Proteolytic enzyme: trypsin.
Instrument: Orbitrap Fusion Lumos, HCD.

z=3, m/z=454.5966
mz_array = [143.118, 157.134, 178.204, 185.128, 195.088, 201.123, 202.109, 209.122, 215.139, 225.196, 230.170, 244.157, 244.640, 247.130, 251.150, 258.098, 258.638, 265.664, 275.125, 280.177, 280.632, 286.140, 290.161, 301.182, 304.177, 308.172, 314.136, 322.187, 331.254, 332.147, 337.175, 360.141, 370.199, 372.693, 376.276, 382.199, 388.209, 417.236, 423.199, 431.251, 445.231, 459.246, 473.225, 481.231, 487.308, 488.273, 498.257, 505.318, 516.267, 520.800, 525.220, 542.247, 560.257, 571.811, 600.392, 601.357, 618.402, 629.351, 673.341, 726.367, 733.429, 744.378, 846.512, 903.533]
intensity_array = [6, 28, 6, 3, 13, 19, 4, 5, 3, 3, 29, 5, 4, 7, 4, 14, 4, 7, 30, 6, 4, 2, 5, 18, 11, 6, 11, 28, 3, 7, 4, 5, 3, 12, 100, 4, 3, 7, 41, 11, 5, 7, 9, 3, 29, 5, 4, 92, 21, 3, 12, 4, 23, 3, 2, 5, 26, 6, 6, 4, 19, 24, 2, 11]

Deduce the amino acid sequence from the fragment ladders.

The neutral mass is 1360.768 Da for the 3+ precursor at m/z 454.5966.

y ions read from the C-terminal end; the starting point is water plus a proton (19.018):
y1 376.276: +357.258 = K(+229.16)
y2 505.318: +129.042 = E
y3 618.402: +113.084 = L/I
y4 733.429: +115.027 = D
y5 846.512: +113.083 = L/I
y6 903.533: +57.021 = G
Gap from the last y ion to MH+: 458.24 = an unresolved gap

b-ion series, N-terminus onward, starting at 1.007 (a proton):
b2 185.128: +184.121 = a gap consistent with A + L/I
b3 322.187: +137.059 = H
b4 459.246: +137.059 = H
b5 516.267: +57.021 = G
b6 629.351: +113.084 = L/I
b7 744.378: +115.027 = D
From the last b ion up to MH+ less water: 599.39 = an unresolved gap

Together the steps give [gap 184.121]HHGLDLEK[TMT6plex], with each open stretch written as its mass. Read L as L or I.

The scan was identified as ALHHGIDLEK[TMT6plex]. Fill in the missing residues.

AL accounts for the 184.121 gap (calc. 184.121).
The peptide's calculated mass is 1360.767 Da.

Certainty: 99%
Marked peaks: 376.276 y1; 505.318 y2; 618.402 y3; 733.429 y4; 846.512 y5; 903.533 y6; 520.800 y7^2+; 185.128 b2; 322.187 b3; 459.246 b4; 516.267 b5; 258.638 b5^2+; 629.351 b6; 744.378 b7; 372.693 b7^2+; 487.308 y2-H2O; 244.157 y2-H2O^2+; 600.392 y3-H2O; 304.177 b3-H2O; 498.257 b5-H2O; 726.367 b7-H2O; 157.134 a2; 431.251 a4; 488.273 a5; 601.357 a6; 195.088 int HG; 247.130 int HH-CO; 251.150 int LH; 275.125 int HH; 286.140 int GID; 308.172 int HGI; 332.147 int HHG; 388.209 int LHH; 423.199 int HGID; 445.231 int LHHG; 230.170 tag ion